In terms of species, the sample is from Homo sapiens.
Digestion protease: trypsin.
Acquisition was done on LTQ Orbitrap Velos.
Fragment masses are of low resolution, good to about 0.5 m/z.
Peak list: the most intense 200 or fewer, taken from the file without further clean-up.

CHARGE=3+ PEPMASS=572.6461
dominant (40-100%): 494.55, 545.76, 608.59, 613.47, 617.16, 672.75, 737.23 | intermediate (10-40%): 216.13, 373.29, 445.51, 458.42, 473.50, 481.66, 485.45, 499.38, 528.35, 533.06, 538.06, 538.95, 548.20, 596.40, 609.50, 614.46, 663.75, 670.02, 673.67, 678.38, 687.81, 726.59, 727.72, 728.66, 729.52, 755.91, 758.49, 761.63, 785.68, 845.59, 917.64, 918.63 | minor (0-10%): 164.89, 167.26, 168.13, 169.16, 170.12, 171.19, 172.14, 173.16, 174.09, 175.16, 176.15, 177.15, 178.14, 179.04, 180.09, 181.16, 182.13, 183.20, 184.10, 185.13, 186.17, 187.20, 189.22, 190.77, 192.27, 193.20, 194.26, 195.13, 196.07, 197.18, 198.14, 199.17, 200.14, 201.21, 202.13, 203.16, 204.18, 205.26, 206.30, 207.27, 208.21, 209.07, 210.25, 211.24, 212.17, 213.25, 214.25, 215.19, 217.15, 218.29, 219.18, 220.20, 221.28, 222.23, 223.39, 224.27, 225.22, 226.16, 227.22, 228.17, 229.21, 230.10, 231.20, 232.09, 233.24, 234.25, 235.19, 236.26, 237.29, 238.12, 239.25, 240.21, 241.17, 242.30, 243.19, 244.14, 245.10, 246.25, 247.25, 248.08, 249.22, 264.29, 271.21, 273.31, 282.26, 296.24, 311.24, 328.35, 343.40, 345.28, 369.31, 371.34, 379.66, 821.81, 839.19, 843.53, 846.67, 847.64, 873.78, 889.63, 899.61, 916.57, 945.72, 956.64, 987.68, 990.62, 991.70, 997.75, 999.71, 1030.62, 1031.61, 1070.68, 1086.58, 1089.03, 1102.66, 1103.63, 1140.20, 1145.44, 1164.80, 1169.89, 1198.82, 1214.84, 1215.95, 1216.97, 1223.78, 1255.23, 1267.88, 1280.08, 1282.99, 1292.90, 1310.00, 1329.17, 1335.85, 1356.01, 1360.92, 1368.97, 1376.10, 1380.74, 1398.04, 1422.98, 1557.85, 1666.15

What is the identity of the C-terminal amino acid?
Lysine (K)

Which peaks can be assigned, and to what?
y3 +PVK = 343.40, y4 +R = 499.38, y5 +N = 613.47, y6 +I = 726.59, y7 +F = 873.78, y8 +N = 987.68, y8 2+ = 494.55, y10 2+ +LD = 608.59, y11 2+ +K = 672.75, y12 2+ +E = 737.23, b2 +(+57.02)-WE = 373.29, b6 = 843.53, b7 +F = 990.62, b10 2+ +INR = 687.81, b12 2+ +PV = 785.68, b4-H2O = 596.40, b10-H2O 2+ = 678.38, a1 = 216.13, a2 = 345.28, b7 13C = 991.70

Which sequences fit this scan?
(+57.02)-WEKLDNFINRPVK
Probability correct: 85%
Runners-up: WE(+57.02)KLDNFINRPVK (confidence 5%)
The fragments leave the site open.

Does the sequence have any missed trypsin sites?
The peptide has 1, after K3.

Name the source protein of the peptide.
Bifunctional ligase/repressor BirA (birA, P06709, Escherichia coli), residues 265 to 277.